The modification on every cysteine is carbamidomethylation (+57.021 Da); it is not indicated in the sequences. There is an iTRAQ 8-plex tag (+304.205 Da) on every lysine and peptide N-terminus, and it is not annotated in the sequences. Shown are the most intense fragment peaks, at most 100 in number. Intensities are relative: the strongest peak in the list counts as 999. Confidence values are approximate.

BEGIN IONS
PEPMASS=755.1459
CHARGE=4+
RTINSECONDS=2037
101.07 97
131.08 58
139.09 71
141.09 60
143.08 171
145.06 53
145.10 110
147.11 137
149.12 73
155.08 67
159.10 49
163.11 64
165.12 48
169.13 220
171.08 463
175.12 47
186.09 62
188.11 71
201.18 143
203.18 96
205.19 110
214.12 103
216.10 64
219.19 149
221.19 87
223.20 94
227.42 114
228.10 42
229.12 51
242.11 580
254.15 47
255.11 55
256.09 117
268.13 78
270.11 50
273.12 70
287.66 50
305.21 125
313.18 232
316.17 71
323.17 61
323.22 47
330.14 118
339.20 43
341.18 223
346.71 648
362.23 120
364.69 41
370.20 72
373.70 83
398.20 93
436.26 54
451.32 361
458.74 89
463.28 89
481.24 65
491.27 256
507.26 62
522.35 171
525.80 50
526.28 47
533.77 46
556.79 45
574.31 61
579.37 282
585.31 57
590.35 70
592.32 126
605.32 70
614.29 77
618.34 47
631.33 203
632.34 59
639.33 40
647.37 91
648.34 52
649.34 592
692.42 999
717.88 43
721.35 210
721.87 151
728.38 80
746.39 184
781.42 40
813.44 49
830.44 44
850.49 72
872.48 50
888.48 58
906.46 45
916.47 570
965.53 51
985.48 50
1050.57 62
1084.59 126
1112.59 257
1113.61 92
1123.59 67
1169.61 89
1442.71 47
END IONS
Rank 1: GETGPP(ox)GPVGSQGLP(ox)GAVGTDGTP(ox)GAK
Match confidence: moderate, 75%
Fragment assignments:
ion	m/z
y1+	451.32
y2+	522.35
y3+	579.37
y4+	692.42
y4++	346.71
y6+	850.49
y7+	965.53
y9+	1123.59
b1+	362.23
b2+	491.27
b3+	592.32
b4+	649.34
b5+	746.39
b7+	916.47
b9+	1112.59
b10+	1169.61
b3-H2O+	574.31
b4-H2O+	631.33
b5-H2O+	728.38
a2+	463.28
a9+	1084.59
P(ox)G-CO internal	143.08
GS internal	145.06
GP internal	155.08
P(ox)G internal	171.08
QG internal	186.09
SQ internal	216.10
P(ox)GA internal	242.11
GPV internal	254.15
GSQ internal	273.12
GSQG internal	330.14
PVGS internal	341.18
P(ox)GAVG internal	398.20
imm(Q)	101.07
tag ion	305.21

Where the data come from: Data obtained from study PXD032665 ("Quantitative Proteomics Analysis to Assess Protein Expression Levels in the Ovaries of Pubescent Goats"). This sample is of Capra hircus origin. Experimental condition: strain: Anhui white goat; material: ovary; itraq mix: prepubertal and pubertal ovaries. Digestion: trypsin. Instrument | Q Exactive HF.